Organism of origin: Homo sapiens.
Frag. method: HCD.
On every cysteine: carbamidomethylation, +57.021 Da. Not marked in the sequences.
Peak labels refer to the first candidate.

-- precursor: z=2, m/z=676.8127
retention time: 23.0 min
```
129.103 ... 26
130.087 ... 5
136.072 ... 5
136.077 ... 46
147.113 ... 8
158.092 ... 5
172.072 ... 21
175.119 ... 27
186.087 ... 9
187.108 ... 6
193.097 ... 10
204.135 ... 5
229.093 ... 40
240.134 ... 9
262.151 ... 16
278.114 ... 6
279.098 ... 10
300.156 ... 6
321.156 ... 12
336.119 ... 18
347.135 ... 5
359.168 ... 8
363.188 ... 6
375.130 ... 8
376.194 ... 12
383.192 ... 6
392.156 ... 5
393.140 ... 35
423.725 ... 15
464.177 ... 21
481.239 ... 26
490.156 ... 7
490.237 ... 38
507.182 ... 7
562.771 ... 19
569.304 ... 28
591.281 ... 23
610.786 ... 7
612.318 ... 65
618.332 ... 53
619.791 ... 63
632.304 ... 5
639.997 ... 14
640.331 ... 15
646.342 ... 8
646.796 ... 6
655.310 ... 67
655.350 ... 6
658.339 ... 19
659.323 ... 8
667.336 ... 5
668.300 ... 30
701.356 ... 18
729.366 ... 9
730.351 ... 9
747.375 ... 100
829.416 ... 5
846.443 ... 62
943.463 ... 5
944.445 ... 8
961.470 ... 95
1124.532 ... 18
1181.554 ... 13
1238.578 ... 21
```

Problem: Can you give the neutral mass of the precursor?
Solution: Neutral mass: 1351.611 Da; formula: (m/z − 1.00728) × 2.

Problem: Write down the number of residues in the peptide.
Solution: 12 residues in total.

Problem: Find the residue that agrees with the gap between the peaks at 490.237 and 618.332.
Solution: Taking the difference yields 128.095, in agreement with lysine (K), residue mass 128.095.

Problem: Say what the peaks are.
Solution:
- y1+ +R, 175.119
- y2+ +S, 262.151
- y3+ +N, 376.194
- y4+ +N, 490.237
- y5+ +K, 618.332
- y6+ +E, 747.375
- y7+ +V, 846.443
- y7++, 423.725
- y8+ +D, 961.470
- y8++, 481.239
- y9+ +Y, 1124.532
- y9++, 562.771
- y10+ +G, 1181.554
- y10++, 591.281
- y11+ +G, 1238.578
- y11++, 619.791
- b2+ +(carb)-AG, 172.072
- b3+ +G, 229.093
- b4+ +Y, 392.156
- b5+ +D, 507.182
- y1-NH3+, 158.092
- y3-NH3+, 359.168
- y6-H2O+, 729.366
- y6-NH3+, 730.351
- y7-NH3+, 829.416
- y8-H2O+, 943.463
- y8-NH3+, 944.445
- y11-H2O++, 610.786
- p-NH3++, 668.300
- int GGY, 278.114
- int YD, 279.098
- int GYD, 336.119
- int GGYD, 393.140
- imm(Y), 136.077

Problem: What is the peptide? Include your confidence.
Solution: (carb)-AGGYDVEKNNSR, secure, 99%

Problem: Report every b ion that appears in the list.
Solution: b2, b3, b4 and b5.

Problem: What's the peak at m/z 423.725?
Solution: The ion y7++ gives the peak at m/z 423.725; it corresponds to the last 7 residues (VEKNNSR), charge 2+.